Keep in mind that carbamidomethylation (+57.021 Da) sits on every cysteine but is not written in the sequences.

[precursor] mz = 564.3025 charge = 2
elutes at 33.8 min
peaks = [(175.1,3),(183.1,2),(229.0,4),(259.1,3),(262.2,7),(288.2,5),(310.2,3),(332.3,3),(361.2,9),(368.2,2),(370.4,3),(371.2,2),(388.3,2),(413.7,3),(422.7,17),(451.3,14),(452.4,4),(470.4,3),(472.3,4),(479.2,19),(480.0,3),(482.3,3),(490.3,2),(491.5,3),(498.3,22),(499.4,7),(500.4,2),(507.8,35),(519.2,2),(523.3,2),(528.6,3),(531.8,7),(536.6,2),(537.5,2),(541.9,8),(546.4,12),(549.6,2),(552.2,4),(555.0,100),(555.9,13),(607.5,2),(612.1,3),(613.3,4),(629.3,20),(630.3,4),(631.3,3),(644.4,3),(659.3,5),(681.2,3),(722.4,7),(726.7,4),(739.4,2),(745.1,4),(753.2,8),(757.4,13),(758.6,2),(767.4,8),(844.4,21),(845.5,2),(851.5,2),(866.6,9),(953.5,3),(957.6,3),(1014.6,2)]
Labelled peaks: 175.1 y1, 262.2 y2, 361.2 y3, 371.2 b4, 422.7 y7^2, 479.2 y8^2, 482.3 b5-NH3, 498.3 y4, 507.8 y9^2, 555.0 p-H2O^2, 613.3 b6-NH3, 629.3 y5, 757.4 y6, 767.4 b7, 844.4 y7, 845.5 y7+i, 866.6 b8, 953.5 b9, 957.6 y8, 1014.6 y9
First choice: IGLSQMHVSR
Assignment confidence: confident
PTMs: none; Elemental formula: C47H82N16O14S; Calculated monoisotopic mass: 1126.5917 Da; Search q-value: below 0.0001; Order not fixed by the main ion series: none

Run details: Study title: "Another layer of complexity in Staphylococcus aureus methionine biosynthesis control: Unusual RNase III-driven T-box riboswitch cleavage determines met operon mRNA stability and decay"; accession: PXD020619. The sample analysed here came from Staphylococcus aureus subsp. aureus str. Newman. Conditions of this sample: strain: Newman; material: cells; medium: chemically defined medium without methionine; treatment: methionine addition after methionine deprivation; dose: 10 mM methionine; time: 60 min after methionine addition; method: Orbitrap Elite, label-free. Digestion protease: trypsin. Ion dissociation was performed by CID. MS2 resolution: low (0.5 m/z tolerance).